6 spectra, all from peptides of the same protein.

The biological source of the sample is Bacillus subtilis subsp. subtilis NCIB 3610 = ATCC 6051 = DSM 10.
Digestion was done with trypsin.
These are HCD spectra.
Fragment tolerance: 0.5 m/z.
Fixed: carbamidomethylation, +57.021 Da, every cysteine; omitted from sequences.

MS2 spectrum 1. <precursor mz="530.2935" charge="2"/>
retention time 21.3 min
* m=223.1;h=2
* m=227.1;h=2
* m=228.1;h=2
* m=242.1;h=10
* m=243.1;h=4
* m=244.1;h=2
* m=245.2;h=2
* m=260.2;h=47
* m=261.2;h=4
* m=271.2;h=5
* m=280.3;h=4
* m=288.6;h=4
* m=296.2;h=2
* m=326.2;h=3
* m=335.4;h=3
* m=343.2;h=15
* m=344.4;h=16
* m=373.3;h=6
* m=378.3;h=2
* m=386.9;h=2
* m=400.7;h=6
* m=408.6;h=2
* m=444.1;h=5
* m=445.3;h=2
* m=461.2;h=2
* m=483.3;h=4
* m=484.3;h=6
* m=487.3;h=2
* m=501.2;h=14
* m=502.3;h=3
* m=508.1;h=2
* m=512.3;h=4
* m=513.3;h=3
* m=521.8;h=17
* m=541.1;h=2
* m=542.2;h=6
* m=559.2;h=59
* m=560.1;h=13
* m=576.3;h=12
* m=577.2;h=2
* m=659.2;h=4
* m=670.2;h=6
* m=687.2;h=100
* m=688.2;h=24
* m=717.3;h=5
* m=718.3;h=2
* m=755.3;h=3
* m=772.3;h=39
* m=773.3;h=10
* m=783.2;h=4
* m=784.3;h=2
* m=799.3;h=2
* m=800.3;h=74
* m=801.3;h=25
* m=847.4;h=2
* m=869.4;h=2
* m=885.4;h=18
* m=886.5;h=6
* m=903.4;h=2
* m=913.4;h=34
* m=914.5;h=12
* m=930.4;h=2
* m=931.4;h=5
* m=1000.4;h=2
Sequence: RADTDQILK, probability 99%
What each peak is: 260.2 [y2 +LK], 373.3 [y3 +I], 501.2 [y4 +Q], 717.3 [y6 +TD], 343.2 [b3 +RAD], 444.1 [b4 +T], 559.2 [b5 +D], 687.2 [b6 +Q], 344.4 [b6²⁺], 800.3 [b7 +I], 913.4 [b8 +L], 242.1 [y2-H2O], 483.3 [y4-H2O], 484.3 [y4-NH3], 326.2 [b3-NH3], 542.2 [b5-NH3], 670.2 [b6-NH3], 783.2 [b7-NH3], 885.4 [y8-H2O or a8], 445.3 [b4 iso1], 502.3 [y4 iso1], 560.1 [b5 iso1], 688.2 [b6 iso1], 718.3 [y6 iso1], 784.3 [b7-NH3 iso1], 801.3 [b7 iso1], 914.5 [b8 iso1]

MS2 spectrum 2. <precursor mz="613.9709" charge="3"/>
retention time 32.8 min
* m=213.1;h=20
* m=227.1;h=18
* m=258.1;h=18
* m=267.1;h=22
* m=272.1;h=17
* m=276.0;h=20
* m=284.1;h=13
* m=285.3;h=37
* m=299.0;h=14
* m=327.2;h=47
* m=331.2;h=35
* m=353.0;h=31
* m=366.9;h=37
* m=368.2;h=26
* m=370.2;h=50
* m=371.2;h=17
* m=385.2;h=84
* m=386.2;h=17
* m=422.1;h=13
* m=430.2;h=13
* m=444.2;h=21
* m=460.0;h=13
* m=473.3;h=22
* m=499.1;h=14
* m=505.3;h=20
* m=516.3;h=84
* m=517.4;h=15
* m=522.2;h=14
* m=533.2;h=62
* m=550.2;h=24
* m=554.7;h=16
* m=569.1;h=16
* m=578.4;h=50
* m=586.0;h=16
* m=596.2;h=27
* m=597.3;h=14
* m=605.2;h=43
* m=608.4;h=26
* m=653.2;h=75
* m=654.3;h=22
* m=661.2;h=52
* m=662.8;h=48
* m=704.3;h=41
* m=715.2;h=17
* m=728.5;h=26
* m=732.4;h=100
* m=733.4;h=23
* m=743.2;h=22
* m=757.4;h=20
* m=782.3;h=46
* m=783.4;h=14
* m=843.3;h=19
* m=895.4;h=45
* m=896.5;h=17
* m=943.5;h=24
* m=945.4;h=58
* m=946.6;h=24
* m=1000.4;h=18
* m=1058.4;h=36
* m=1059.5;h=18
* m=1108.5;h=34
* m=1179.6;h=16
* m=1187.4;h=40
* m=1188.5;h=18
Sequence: RAAAYQAYYEHMPLR, probability 99%
What each peak is: 385.2 [y3 +PLR], 516.3 [y4 +M], 653.2 [y5 +H], 327.2 [y5²⁺], 782.3 [y6 +E], 945.4 [y7 +Y], 473.3 [y7²⁺], 1108.5 [y8 +Y], 554.7 [y8²⁺], 1179.6 [y9 +A], 299.0 [b3 +RAA], 533.2 [b5 +AY], 267.1 [b5²⁺], 661.2 [b6 +Q], 331.2 [b6²⁺], 732.4 [b7 +A], 366.9 [b7²⁺], 895.4 [b8 +Y], 1058.4 [b9 +Y], 1187.4 [b10 +E], 662.8 [b11²⁺ +H], 728.5 [b12²⁺ +M], 370.2 [b4 or y8³⁺], 386.2 [y3 iso1], 517.4 [y4 iso1], 733.4 [b7 iso1], 783.4 [y6 iso1], 896.5 [b8 iso1], 1059.5 [b9 iso1], 1188.5 [b10 iso1]

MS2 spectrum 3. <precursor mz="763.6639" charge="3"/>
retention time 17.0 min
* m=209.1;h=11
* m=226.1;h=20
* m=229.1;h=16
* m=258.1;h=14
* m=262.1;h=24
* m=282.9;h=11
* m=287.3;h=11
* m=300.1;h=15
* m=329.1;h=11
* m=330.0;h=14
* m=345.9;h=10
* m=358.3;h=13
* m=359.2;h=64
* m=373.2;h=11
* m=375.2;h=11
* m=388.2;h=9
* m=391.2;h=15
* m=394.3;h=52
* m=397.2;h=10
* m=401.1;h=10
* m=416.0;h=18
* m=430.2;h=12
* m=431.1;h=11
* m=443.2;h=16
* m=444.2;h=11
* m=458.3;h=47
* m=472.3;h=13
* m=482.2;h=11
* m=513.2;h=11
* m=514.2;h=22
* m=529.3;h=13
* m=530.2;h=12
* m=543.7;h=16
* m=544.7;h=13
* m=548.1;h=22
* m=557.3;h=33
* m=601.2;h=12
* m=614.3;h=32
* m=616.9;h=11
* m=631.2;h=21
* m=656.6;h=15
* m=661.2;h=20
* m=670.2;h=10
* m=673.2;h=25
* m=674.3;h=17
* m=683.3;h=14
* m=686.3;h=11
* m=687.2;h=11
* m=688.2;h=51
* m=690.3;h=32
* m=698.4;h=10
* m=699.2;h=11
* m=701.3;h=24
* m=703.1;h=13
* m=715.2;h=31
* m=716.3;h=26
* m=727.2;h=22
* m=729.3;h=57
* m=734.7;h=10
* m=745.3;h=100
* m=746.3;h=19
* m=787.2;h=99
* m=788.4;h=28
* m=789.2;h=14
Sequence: (-17.03)-QYRDDQANNDGNKPPSDESR, probability 99%
What each peak is: 262.1 [y2 +SR], 391.2 [y3 +E], 690.3 [y6 +PSD], 787.2 [y7 +P], 394.3 [y7²⁺], 458.3 [y8²⁺ +K], 601.2 [y11²⁺ +DGN], 715.2 [y13²⁺ +NN], 661.2 [b5], 688.2 [b12²⁺], 543.7 [y10²⁺ or y15³⁺], 788.4 [y7 iso1]

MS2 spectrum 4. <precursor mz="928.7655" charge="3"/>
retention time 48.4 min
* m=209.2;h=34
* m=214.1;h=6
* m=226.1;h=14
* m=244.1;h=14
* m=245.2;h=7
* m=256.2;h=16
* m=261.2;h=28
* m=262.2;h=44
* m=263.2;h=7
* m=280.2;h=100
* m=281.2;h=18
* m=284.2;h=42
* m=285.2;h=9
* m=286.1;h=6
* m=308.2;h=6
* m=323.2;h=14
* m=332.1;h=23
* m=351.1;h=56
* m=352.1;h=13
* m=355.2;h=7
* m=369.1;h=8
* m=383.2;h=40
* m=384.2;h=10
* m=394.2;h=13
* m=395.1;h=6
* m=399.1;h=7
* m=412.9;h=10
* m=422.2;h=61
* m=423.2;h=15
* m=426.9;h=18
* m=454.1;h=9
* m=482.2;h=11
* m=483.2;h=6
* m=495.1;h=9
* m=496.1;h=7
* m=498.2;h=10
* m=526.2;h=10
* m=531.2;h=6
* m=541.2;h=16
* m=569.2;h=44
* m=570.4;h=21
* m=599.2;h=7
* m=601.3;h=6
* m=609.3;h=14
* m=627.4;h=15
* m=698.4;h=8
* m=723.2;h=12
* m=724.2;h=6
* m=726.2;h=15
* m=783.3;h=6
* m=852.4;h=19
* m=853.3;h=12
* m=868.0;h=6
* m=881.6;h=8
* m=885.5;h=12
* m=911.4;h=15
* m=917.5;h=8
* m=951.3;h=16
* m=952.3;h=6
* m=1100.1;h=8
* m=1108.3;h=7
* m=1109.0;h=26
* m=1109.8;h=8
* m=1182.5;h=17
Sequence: AAHAAFPWVVTWDDHEVENNYANK, probability 99%
What each peak is: 261.2 [y2 +NK], 332.1 [y3 +A], 495.1 [y4 +Y], 609.3 [y5 +N], 723.2 [y6 +N], 951.3 [y8 +VE], 868.0 [y14²⁺], 1182.5 [y19²⁺], 280.2 [b3 +AAH], 351.1 [b4 +A], 422.2 [b5 +A], 569.2 [b6 +F], 526.2 [b10²⁺], 244.1 [y2-NH3], 262.2 [b3-H2O], 323.2 [a4], 394.2 [a5], 426.9 [b8²⁺ or y7²⁺], 541.2 [a6 or y9²⁺], 852.4 [y7 or b8], 917.5 [y15²⁺ or b16²⁺], 352.1 [b4 iso1], 423.2 [b5 iso1], 952.3 [y8 iso1]

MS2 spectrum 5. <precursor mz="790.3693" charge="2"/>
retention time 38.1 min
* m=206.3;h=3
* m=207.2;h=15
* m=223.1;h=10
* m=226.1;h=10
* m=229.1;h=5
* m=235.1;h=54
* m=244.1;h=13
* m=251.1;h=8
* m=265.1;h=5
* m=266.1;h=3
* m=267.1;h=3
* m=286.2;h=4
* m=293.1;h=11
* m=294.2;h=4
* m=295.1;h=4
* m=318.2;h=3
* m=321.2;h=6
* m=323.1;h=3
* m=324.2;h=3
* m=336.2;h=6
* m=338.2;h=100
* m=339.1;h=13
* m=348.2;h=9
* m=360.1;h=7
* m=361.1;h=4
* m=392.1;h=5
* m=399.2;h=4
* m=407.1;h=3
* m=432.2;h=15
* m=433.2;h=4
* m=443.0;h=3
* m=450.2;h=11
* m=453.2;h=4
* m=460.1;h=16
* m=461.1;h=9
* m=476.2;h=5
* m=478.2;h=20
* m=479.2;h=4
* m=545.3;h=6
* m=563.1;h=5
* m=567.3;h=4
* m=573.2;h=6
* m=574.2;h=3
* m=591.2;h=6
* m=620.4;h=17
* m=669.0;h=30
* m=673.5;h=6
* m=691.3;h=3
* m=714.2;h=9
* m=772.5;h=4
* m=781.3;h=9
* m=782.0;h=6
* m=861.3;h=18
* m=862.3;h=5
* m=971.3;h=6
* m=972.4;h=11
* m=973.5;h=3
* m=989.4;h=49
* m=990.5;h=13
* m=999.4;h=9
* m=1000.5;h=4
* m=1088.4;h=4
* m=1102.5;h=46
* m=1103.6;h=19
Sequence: ENPHIQFFNDYR, probability 99%
What each peak is: 338.2 [y2 +YR], 453.2 [y3 +D], 567.3 [y4 +N], 714.2 [y5 +F], 861.3 [y6 +F], 989.4 [y7 +Q], 1102.5 [y8 +I], 620.4 [y9²⁺ +H], 669.0 [y10²⁺ +P], 244.1 [b2 +EN], 478.2 [b4 +PH], 591.2 [b5 +I], 321.2 [y2-NH3], 971.3 [y7-H2O], 972.4 [y7-NH3], 226.1 [b2-H2O], 323.1 [b3-H2O], 460.1 [b4-H2O], 573.2 [b5-H2O], 450.2 [a4], 691.3 [a6], 781.3 [precursor-H2O²⁺], 479.2 [b4 iso1], 862.3 [y6 iso1], 973.5 [y7-NH3 iso1], 990.5 [y7 iso1], 1103.6 [y8 iso1]

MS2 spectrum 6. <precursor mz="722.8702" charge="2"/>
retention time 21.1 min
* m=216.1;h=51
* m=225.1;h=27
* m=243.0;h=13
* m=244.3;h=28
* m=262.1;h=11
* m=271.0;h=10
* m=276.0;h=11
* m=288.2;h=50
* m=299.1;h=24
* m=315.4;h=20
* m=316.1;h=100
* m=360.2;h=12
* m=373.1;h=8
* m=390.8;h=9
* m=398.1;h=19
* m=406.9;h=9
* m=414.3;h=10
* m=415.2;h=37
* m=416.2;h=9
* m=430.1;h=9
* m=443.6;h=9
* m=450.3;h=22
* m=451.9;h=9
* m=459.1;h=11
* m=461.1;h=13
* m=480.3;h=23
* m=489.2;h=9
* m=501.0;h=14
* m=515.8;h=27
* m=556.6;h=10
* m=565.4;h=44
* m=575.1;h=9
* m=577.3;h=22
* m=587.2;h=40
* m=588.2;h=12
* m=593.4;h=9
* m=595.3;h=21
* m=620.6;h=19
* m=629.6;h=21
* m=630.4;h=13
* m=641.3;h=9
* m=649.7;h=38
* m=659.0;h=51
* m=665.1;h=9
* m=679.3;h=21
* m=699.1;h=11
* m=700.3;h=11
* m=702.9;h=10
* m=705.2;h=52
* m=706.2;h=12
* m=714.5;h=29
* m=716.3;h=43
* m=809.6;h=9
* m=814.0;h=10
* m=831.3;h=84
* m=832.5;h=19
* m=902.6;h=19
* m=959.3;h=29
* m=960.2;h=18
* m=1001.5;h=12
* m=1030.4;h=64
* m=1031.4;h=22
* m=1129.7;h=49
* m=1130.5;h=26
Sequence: WEVAKDEHFRK, probability 99%
What each peak is: 450.3 [y3 +FRK], 587.2 [y4 +H], 716.3 [y5 +E], 831.3 [y6 +D], 959.3 [y7 +K], 480.3 [y7²⁺], 1030.4 [y8 +A], 515.8 [y8²⁺], 1129.7 [y9 +V], 565.4 [y9²⁺], 316.1 [b2 +WE], 415.2 [b3 +V], 649.7 [b10²⁺], 288.2 [a2], 416.2 [b3 iso1], 588.2 [y4 iso1], 832.5 [y6 iso1], 960.2 [y7 iso1], 1031.4 [y8 iso1], 1130.5 [y9 iso1]

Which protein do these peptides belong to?
Alkaline phosphatase D (phoD, P42251).

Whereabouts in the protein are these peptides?
WEVAKDEHFRK (104-114), AAHAAFPWVVTWDDHEVENNYANK (253-276), RAAAYQAYYEHMPLR (291-305), QYRDDQANNDGNKPPSDESR (336-355), RADTDQILK (476-484), ENPHIQFFNDYR (485-496).

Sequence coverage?
Of the 583 residues in the protein, the peptides cover 91, or 16%.